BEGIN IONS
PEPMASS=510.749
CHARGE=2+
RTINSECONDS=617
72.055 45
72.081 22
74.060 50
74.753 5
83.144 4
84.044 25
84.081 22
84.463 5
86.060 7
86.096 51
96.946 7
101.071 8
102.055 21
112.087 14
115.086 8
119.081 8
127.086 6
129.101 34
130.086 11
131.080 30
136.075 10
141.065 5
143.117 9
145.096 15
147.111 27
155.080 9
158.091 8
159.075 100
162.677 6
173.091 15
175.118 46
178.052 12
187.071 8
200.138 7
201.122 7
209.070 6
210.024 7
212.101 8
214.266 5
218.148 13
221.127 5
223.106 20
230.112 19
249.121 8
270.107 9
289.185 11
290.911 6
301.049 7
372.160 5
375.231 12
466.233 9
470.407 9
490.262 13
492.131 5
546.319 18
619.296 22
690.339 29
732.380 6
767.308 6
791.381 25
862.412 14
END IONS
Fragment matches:
72.081,Imm-V
74.060,a1
84.044,Imm-E-H2O
102.055,Imm-E
112.087,Imm-R-NH3
131.080,a2
141.065,b2-H2O
145.096,internal-AT-CO
155.080,internal-AT-H2O
158.091,y1-NH3
159.075,b2
173.091,internal-AT
175.118,y1
201.122,internal-TV
212.101,b3-H2O
230.112,b3
375.231,y3
490.262,y4
619.296,y5
690.339,y6
791.381,y7
862.412,y8
ID: TGATAEDTVR 99%
Formula: C40H69N13O18 | Theoretical neutral mass: 1019.4884 Da | Share of listed intensity explained: 53% | Bonds covered: 7 of 9 | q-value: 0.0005 | From protein: VWFA domain-containing protein (NITMOv2_4068, A0A0K2GIM2) | Protein positions: 562-571 | Taxon: Nitrospira moscoviensis | Residues the ladder does not order: T1-G2, T8-V9

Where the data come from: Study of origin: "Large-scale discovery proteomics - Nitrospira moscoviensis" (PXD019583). The analysed material came from Nitrospira moscoviensis. Peptides were generated by digestion with trypsin. What were the spectra measured on? Q Exactive.